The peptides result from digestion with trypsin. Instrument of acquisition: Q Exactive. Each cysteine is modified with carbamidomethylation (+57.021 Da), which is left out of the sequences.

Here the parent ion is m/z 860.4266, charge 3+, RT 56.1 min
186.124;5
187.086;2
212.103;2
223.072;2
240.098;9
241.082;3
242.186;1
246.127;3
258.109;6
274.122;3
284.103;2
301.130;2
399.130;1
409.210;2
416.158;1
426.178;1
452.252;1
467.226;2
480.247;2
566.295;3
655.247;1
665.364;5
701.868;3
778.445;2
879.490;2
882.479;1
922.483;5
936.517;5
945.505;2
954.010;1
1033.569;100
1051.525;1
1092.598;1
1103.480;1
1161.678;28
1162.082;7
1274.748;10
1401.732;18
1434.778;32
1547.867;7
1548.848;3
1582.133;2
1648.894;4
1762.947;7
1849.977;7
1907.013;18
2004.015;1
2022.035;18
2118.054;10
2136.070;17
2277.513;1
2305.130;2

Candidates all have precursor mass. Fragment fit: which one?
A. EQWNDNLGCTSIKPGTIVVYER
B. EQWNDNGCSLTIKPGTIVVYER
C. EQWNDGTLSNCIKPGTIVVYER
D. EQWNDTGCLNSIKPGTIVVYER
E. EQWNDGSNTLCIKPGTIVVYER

EQWNDGSNTLCIKPGTIVVYER, labeled E.

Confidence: near certain, 99%
Explained peaks: 240.098: b2-H2O, 241.082: b2-NH3, 242.186: int IK, 246.127: int LC-CO, 258.109: b2, 274.122: int LC, 301.130: int WN, 416.158: int WND, 426.178: b3-H2O, 467.226: y3, 566.295: y4, 655.247: b5-H2O, 665.364: y5, 778.445: y6, 879.490: y7, 936.517: y8, 945.505: y17-NH3++, 954.010: y17++, 1033.569: y9, 1161.678: y10, 1274.748: y11, 1434.778: y12, 1547.867: y13, 1648.894: y14, 1762.947: y15, 1849.977: y16, 1907.013: y17, 2004.015: y18-H2O, 2022.035: y18, 2118.054: y19-H2O, 2136.070: y19, 2305.130: y20-NH3